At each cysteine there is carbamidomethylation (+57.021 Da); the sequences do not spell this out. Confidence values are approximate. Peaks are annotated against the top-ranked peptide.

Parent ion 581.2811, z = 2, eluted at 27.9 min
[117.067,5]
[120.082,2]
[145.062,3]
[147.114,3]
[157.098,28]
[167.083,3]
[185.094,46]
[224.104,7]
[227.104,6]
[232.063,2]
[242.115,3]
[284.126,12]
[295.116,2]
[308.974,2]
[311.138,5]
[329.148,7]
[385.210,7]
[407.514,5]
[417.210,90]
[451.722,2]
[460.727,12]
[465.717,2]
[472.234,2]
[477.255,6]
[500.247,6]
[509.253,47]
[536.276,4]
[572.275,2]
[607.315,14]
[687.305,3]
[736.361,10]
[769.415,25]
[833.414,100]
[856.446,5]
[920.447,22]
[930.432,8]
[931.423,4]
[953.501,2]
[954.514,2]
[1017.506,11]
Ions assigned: 117.067: a2; 145.062: b2; 147.114: y1; 157.098: internal SP-CO; 167.083: internal SP-H2O; 185.094: internal SP; 224.104: b3-H2O; 227.104: internal PE; 242.115: b3; 311.138: b4-H2O; 329.148: b4; 385.210: y7-CH4SO^2; 417.210: y7^2; 451.722: y8-H2O^2; 460.727: y8^2; 477.255: y9-CH4SO^2; 500.247: y9-H2O^2; 509.253: y9^2; 536.276: y4; 572.275: precursor-H2O^2; 607.315: y5; 687.305: internal PEAEM[Oxidation]L; 736.361: y6; 769.415: y7-CH4SO; 833.414: y7; 856.446: y8-CH4SO; 920.447: y8; 953.501: y9-CH4SO; 1017.506: y9
Ranked matches: {"GSPSPEAEM[Oxidation]LK": "confident, 99%"}
Modified residues: oxidation on M9
Formula: C48H80N12O19S
Precursor error: +8.0 ppm
Backbone bonds with an ion: 7 of 10
Protein's organism: Homo sapiens
Neutral mass: 1160.548 Da
Order taken from the database: G1-S2, E8-L10

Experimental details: The sample was obtained from Homo sapiens. MS2 fragmentation method: HCD.